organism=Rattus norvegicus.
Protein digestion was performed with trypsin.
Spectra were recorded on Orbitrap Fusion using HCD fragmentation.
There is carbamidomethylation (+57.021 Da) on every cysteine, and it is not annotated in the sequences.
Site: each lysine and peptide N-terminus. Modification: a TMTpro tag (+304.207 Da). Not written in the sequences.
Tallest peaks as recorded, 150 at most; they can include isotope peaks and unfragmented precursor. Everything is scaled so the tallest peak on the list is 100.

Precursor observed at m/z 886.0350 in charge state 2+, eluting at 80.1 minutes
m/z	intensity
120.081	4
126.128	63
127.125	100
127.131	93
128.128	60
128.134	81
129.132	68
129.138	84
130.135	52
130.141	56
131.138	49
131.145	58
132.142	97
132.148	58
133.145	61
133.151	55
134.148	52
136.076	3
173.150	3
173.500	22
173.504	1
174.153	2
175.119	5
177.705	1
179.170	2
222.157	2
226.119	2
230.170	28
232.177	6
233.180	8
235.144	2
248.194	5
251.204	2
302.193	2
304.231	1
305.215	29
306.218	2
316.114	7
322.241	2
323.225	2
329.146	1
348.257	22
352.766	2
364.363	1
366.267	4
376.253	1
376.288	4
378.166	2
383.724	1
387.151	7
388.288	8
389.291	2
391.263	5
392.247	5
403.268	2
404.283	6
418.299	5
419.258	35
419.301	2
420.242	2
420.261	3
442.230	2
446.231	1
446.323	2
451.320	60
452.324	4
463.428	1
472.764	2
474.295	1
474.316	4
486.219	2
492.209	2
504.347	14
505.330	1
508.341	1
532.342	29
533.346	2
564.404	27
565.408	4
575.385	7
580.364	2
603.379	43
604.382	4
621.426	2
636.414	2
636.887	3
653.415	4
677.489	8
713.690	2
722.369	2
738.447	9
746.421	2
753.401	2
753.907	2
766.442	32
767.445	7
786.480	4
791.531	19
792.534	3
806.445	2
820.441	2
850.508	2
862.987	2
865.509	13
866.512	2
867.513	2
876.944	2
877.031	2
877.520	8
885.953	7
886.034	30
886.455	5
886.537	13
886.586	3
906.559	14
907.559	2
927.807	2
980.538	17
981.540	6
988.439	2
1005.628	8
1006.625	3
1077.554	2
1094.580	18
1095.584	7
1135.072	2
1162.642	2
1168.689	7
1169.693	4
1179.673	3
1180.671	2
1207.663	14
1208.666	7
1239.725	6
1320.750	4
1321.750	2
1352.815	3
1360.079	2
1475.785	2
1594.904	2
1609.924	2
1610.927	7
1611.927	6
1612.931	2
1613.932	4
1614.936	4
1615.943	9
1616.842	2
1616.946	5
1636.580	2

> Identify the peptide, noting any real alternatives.
NLAYVDNILK, probability 99%

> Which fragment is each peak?
y1 (451.320); y2 (564.404); y3 (677.489); y4 (791.531); y5 (906.559); y6 (1005.628); y7 (1168.689); y8 (1239.725); y9 (1352.815); b1 (419.258); b2 (532.342); b3 (603.379); b4 (766.442); b5 (865.509); b6 (980.538); b7 (1094.580); b8 (1207.663); b9 (1320.750); b7-NH3 (1077.554); a1 (391.263); a2 (504.347); a3 (575.385); a4 (738.447); a8 (1179.673); precursor-H2O(2+) (877.031); precursor-NH3(2+) (877.520); precursor(2+) (886.034); int(VDN) (329.146); int(YVD) (378.166); int(VDNI) (442.230); int(YVDN) (492.209); immonium Y (136.076); cleaved tag (305.215); tag reporter (126.128); tag reporter (127.125); tag reporter (127.131); tag reporter (128.128); tag reporter (128.134); tag reporter (129.132); tag reporter (129.138); tag reporter (130.135); tag reporter (130.141); tag reporter (131.138); tag reporter (131.145); tag reporter (132.142); tag reporter (132.148); tag reporter (133.145); tag reporter (133.151); tag reporter (134.148); cleaved tag M+1 (306.218); b1 M+1 (420.261); y1 M+1 (452.324); b2 M+1 (533.346); y2 M+1 (565.408); b3 M+1 (604.382); b4 M+1 (767.445); y4 M+1 (792.534); b5 M+1 (866.512); b5 M+2 (867.513); precursor(2+) M+1 (886.537); y5 M+1 (907.559); b6 M+1 (981.540); y6 M+1 (1006.625); b7 M+1 (1095.584); y7 M+1 (1169.693); a8 M+1 (1180.671); b8 M+1 (1208.666); b9 M+1 (1321.750)